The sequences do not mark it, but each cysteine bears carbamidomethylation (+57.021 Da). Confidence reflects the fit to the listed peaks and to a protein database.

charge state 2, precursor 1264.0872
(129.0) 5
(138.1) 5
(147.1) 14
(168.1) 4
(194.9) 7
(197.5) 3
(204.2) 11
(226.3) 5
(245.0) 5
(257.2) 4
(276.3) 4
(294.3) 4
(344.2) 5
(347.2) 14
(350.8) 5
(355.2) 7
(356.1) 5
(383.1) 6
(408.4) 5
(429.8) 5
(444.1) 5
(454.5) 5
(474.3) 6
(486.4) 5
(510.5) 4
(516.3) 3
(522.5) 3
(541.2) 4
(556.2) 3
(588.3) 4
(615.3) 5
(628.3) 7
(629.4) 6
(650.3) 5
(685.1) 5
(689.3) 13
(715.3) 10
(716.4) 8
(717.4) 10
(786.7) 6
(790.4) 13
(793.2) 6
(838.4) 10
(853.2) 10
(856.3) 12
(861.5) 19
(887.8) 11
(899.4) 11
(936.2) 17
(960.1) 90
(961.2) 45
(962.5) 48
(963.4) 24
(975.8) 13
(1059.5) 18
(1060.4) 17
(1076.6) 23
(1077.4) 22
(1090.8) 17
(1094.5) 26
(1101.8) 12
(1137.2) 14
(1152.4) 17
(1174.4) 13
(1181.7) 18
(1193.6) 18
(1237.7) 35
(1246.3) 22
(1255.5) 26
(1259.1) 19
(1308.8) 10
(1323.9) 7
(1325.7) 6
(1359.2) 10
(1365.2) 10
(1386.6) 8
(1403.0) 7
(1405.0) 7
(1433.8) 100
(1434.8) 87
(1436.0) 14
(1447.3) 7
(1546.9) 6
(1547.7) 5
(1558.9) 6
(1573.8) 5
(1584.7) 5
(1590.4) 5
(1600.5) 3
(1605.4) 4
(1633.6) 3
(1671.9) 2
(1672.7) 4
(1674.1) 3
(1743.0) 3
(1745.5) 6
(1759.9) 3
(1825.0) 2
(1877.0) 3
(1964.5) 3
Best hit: TSSDDNGGCSIPVFQTATNEVSIK (near certain)
Calculated monoisotopic mass: 2526.1544 Da
Precursor mass error: +2.1 ppm
Intensity explained: 36%
Bond coverage: 11 of 23
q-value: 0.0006
Neutral mass: 2526.160 Da
Residues the ladder does not order: T1-S3, D4-S10, P12-V13, N19-V21, S22-I23
Ion assignments: 129.0 y1-18 | 147.1 y1 | 276.3 b3 | 347.2 y3 | 689.3 y6 | 717.4 y13^2 or b8-17 | 790.4 y7 | 861.5 y8 | 962.5 y9 | 1076.6 b11-18 | 1090.8 y10 | 1094.5 b11 | 1174.4 b12-17 | 1237.7 y11 | 1433.8 y13 | 1434.8 y13 iso1 | 1546.9 y14

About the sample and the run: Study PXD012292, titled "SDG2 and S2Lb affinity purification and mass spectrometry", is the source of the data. Sample species: Arabidopsis thaliana. Recorded for this sample: material: seedlings; time: 10 days old. Enzyme used for proteolysis: trypsin. Measurements were performed with Orbitrap Fusion as the instrument. The fragment scans are low resolution (about ±0.5 m/z).